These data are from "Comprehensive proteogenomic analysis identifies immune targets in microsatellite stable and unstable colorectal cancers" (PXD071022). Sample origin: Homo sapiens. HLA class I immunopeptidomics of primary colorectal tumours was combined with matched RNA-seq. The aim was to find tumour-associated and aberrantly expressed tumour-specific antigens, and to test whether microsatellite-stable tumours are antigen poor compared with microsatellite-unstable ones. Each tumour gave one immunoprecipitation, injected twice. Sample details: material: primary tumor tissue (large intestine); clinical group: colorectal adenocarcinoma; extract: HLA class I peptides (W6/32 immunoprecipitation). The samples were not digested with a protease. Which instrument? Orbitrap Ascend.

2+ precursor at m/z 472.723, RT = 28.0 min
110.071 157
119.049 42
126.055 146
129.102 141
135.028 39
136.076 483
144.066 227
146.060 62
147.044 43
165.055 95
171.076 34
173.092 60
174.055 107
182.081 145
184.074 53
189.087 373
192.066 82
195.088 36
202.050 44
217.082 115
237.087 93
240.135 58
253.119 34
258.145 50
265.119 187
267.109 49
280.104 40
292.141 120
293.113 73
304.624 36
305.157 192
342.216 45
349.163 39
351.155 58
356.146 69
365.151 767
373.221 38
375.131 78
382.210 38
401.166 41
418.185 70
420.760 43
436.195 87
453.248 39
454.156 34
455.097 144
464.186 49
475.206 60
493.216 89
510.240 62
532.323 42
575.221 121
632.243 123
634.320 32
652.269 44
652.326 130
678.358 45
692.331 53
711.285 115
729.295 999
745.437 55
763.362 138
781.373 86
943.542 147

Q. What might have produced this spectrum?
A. YEEKAAAY
How sure: confident

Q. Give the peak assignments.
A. 136.076 -> Imm-Y, 265.119 -> a2, 182.081 -> y1, 763.362 -> b7, 652.326 -> y6, 781.373 -> y7, 293.113 -> b2, 692.331 -> b6, 253.119 -> y2, 634.320 -> y6-H2O